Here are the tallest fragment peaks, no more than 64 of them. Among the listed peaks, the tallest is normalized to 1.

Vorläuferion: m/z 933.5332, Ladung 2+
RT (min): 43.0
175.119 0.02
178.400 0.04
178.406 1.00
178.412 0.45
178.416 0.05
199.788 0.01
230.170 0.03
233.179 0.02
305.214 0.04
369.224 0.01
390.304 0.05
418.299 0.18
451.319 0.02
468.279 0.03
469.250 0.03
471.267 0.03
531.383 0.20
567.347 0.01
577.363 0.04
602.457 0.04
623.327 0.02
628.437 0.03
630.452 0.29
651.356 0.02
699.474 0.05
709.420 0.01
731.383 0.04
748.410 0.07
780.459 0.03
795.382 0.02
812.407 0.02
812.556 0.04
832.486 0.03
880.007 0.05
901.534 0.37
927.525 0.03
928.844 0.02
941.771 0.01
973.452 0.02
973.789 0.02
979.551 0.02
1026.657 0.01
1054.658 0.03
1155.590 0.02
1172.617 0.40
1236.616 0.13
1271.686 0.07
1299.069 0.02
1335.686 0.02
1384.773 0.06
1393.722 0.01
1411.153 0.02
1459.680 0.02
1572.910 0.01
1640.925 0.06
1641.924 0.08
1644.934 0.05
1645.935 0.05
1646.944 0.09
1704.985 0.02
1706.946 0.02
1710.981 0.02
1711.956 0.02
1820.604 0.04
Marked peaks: {"175.119": "y1 +R", "471.267": "y4 +PAQ", "812.407": "y7 +PPM[Oxidation]", "1236.616": "y11", "1335.686": "y12 +V", "418.299": "b1 +[TMTpro]-L", "531.383": "b2 +L", "630.452": "b3 +V", "1054.658": "b7", "651.356": "y6-CH4SO", "748.410": "y7-CH4SO", "795.382": "y7-NH3", "1172.617": "y11-CH4SO", "1271.686": "y12-CH4SO", "1384.773": "y13-CH4SO", "390.304": "a1", "602.457": "a3", "1026.657": "a7", "901.534": "p-CH4SO++", "305.214": "tag ion"}
Peptide call: [TMTpro]-LLVPQAQPPM[Oxidation]PAQR (90%)
PTMs: a TMTpro tag on the N-terminus and oxidation on M10; Formula: C77[13C]7H141N21[15N]2O22S; Error: +0.0 ppm; Intensity explained: 43%; Backbone bonds with an ion: 6 of 13; Source protein: SWI/SNF-related matrix-associated actin-dependent regulator of chromatin subfamily D member 2 (SMARCD2, Q92925); Precursor neutral mass: 1865.052 Da; Order taken from the database: P4-Q7, P8-M10, P11-Q13

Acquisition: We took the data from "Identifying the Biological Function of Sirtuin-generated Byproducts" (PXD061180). The sample under study is from Homo sapiens. The sample: strain: HCT116; material: cell lysate; extract: soluble fraction after 48-58 °C heat gradient; multiplexed treatments: water control, O-acetyl-ADP-ribose, ADP-ribose, nicotinamide, NAD, AMP (1 mM each). For digestion, trypsin was used. Precursors were fragmented using HCD; instrument: Orbitrap Fusion Lumos.